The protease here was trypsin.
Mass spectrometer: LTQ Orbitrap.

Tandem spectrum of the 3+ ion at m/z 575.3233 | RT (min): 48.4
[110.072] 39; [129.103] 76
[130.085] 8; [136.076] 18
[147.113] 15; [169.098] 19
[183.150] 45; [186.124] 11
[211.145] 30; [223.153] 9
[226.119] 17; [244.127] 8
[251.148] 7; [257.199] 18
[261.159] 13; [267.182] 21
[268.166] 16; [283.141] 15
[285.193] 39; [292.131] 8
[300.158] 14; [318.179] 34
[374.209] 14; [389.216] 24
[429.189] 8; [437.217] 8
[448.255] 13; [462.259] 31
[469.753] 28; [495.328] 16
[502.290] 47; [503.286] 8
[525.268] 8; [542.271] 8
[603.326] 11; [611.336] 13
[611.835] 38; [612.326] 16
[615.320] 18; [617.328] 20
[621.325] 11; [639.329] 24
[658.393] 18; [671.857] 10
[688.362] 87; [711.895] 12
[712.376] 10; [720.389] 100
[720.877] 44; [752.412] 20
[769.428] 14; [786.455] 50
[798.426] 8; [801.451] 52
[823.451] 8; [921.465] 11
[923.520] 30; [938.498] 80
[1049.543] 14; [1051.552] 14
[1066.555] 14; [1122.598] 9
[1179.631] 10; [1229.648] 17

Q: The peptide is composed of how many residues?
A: 16 residues long.

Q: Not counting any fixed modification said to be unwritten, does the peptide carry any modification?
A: No.

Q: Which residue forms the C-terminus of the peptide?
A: K = lysine.

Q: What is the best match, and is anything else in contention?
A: KGVPLYQHIADLAGNK (secure)

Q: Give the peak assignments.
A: {"y(1)": 147.113, "y(2)": 261.159, "y(3)": 318.179, "y(4)": 389.216, "y(5)": 502.290, "y(6)": 617.328, "y(7)": 688.362, "y(8)": 801.451, "y(9)": 938.498, "y(9)++": 469.753, "y(10)": 1066.555, "y(11)": 1229.648, "y(11)++": 615.320, "y(12)++": 671.857, "y(13)++": 720.389, "y(15)++": 798.426, "b(2)": 186.124, "b(3)": 285.193, "b(5)": 495.328, "b(6)": 658.393, "b(7)": 786.455, "b(8)": 923.520, "b(8)++": 462.259, "b(11)++": 611.835, "y(1)-H2O": 129.103, "y(1)-NH3": 130.085, "y(2)-NH3": 244.127, "y(6)-H2O++": 300.158, "y(9)-NH3": 921.465, "y(10)-NH3": 1049.543, "y(10)-NH3++": 525.268, "b(2)-NH3": 169.098, "b(3)-H2O": 267.182, "b(3)-NH3": 268.166, "b(7)-NH3": 769.428, "b(11)-NH3++": 603.326, "a(3)": 257.199, "internal PL-CO": 183.150, "internal PL": 211.145, "internal YQ": 292.131, "internal PLY": 374.209, "internal YQH": 429.189, "internal HIAD": 437.217, "internal LYQH": 542.271, "internal PLYQH": 639.329, "internal PLYQHI": 752.412, "immonium H": 110.072, "immonium Y": 136.076}